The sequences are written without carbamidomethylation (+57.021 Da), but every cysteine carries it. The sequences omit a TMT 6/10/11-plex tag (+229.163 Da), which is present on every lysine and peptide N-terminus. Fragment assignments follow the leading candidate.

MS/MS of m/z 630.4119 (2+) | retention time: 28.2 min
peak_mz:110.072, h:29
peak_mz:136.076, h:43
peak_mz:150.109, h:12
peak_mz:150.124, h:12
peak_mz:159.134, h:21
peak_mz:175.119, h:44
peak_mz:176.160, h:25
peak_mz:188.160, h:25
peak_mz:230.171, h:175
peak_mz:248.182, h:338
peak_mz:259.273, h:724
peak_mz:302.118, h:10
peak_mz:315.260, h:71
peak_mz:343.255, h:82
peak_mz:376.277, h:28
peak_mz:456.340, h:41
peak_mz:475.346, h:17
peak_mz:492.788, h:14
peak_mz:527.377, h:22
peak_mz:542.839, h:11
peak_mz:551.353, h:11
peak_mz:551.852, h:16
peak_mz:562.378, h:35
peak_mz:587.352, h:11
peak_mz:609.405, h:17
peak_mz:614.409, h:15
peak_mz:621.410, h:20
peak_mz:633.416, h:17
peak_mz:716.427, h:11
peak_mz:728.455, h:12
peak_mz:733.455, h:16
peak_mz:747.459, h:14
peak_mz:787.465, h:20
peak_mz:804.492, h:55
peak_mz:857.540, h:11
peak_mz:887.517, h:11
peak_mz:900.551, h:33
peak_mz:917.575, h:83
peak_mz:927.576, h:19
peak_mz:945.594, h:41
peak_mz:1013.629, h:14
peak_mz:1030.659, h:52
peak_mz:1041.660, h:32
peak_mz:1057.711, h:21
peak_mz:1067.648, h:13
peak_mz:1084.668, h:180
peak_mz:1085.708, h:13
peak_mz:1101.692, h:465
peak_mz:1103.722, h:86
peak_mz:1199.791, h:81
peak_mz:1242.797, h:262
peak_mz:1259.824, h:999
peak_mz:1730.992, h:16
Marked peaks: 175.119 [y1 +R], 733.455 [y4 +SNK], 804.492 [y5 +A], 917.575 [y6 +I], 343.255 [b1 +L], 456.340 [b2 +I], 527.377 [b3 +A], 614.409 [b4 +S], 728.455 [b5 +N], 1085.708 [b6 +K], 716.427 [y4-NH3], 787.465 [y5-NH3], 900.551 [y6-NH3], 315.260 [a1], 1057.711 [a6], 621.410 [p-H2O++], 1259.824 [p], 230.171 [whole tag]
Assignment: LIASNKR - 0.90
Mods: only the fixed ones | Molecular formula: C50[13C]8H104N14[15N]2O14 | Precursor mass error: -2.7 ppm | Protein match: Uncharacterized protein YpzF (ypzF, C0H443) | Order taken from the database: none

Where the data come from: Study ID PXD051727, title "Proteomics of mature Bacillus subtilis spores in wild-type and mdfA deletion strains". The sample material stems from Bacillus subtilis PY79. Sample conditions: strain: PY79; material: mature spores; extract: high pH reversed-phase peptide fraction; fraction: 8. Digest: trypsin. Mass spectrometer: Orbitrap Fusion.